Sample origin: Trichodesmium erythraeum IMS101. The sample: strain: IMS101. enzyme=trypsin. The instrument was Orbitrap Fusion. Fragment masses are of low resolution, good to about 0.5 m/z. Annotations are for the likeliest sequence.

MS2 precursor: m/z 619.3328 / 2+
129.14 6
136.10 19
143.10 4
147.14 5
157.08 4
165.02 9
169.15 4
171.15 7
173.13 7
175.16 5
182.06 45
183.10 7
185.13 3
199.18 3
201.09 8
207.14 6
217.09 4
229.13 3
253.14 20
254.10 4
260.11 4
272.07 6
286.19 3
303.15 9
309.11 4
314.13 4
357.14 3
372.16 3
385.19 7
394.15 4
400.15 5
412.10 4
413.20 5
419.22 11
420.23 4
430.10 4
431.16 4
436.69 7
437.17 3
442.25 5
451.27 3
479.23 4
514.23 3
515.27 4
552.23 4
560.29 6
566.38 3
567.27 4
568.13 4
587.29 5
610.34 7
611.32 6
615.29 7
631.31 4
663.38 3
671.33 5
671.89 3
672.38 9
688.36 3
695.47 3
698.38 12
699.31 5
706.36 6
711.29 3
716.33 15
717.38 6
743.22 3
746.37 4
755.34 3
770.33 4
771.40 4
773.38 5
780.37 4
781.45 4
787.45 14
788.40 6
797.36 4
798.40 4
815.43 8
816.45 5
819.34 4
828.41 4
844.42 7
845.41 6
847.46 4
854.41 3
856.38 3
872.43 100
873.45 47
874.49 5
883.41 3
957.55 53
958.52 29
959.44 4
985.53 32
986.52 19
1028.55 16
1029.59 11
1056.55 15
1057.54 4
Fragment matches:
* 136.10 = imm Y
* 165.02 = y1-NH3
* 182.06 = y1
* 253.14 = y2
* 419.22 = b3
* 420.23 = b3 M+1
* 615.29 = b5
* 698.38 = b6-H2O
* 716.33 = b6
* 717.38 = b6 M+1
* 787.45 = a7
* 798.40 = b7-NH3
* 815.43 = b7
* 816.45 = b7 M+1
* 819.34 = y8
* 854.41 = b8-H2O
* 872.43 = b8
* 873.45 = b8 M+1
* 957.55 = a9 or y9-H2O
* 985.53 = b9
* 986.52 = b9 M+1
* 1028.55 = a10
* 1056.55 = b10
* 1057.54 = b10 M+1
Likeliest peptide: FDRPVTVGIAY - 99%
Calculated mass: 1236.6503 Da; Matched intensity: 55%; Organism: Trichodesmium erythraeum; Neutral mass: 1236.651 Da; Peptide ends: one end was not made by the enzyme